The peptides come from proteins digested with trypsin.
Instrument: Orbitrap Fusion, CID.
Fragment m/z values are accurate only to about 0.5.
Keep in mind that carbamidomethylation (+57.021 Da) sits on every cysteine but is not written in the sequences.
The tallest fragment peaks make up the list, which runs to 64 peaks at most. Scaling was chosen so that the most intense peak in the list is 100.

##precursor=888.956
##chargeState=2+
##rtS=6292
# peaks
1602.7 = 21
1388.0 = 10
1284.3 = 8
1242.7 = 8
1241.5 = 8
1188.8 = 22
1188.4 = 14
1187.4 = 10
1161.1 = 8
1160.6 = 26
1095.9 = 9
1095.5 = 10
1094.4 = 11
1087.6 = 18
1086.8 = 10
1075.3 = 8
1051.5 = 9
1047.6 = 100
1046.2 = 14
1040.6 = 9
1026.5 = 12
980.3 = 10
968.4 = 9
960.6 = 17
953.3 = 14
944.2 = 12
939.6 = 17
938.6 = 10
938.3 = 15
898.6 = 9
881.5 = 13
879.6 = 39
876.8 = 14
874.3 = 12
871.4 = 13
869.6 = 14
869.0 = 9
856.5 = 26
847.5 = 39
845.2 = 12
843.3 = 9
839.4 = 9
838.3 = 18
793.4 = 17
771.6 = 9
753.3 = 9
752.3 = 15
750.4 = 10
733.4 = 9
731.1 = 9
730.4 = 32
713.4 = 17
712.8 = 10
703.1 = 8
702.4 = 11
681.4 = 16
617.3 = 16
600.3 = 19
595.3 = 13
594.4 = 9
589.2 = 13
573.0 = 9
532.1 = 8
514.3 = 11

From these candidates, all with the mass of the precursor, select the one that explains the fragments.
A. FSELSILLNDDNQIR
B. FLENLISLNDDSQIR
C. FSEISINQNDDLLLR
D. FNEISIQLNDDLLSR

Result: B, FLENLISLNDDSQIR.

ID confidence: secure, 99%
Identified fragments:
m/z 1047.6: y9
m/z 847.5: y7
m/z 879.6: precursor-H2O 2+
m/z 730.4: b6
m/z 1160.6: y10
m/z 600.3: b5-NH3 or y5-H2O
m/z 960.6: y8
m/z 713.4: b6-NH3
m/z 617.3: b5
m/z 702.4: a6
m/z 733.4: y6